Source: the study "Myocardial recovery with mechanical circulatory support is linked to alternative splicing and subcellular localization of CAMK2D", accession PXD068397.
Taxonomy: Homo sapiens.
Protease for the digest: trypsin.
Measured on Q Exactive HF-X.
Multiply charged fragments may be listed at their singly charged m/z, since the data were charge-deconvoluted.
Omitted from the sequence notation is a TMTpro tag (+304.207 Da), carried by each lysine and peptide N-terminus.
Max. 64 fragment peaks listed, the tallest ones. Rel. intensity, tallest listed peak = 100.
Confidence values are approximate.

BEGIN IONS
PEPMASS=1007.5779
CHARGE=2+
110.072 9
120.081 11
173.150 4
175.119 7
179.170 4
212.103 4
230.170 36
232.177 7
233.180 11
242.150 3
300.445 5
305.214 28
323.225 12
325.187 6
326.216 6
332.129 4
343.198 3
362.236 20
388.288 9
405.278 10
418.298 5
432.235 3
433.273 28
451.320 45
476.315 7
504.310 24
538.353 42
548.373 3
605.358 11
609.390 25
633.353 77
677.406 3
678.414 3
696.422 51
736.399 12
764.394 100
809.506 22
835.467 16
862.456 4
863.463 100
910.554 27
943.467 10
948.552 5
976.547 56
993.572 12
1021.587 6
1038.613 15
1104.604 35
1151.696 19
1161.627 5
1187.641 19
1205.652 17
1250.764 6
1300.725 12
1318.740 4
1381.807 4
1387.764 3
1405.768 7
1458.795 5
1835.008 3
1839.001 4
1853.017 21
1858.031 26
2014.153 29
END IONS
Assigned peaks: y1 +K (451.320) | y2 +S (538.353) | y3 +A (609.390) | y4 +S (696.422) | y5 +I (809.506) | y6 +T (910.554) | y7 +Q (1038.613) | y8 +L (1151.696) | y9 +V (1250.764) | y10 +M (1381.807) | b1 +G (362.236) | b2 +A (433.273) | b3 +A (504.310) | b4 +E (633.353) | b5 +M (764.394) | b6 +V (863.463) | b7 +L (976.547) | b8 +Q (1104.604) | b9 +T (1205.652) | b10 +I (1318.740) | b11 +S (1405.768) | y4-H2O (678.414) | y7-NH3 (1021.587) | b9-H2O (1187.641) | b10-H2O (1300.725) | b11-H2O (1387.764) | b12-H2O (1458.795) | a2 (405.278) | a3 (476.315) | a4 (605.358) | a5 (736.399) | a6 (835.467) | a7 (948.552) | parent (2014.153) | LQ internal (242.150) | LQT-H2O internal (325.187) | AEM internal (332.129) | LQT internal (343.198) | whole tag (305.214)
Top candidate: GAAEMVLQTISASK (prob. 99%)
Molecular formula: C75[13C]14H154N18[15N]4O27S; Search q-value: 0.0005; Stretches of unproven order: none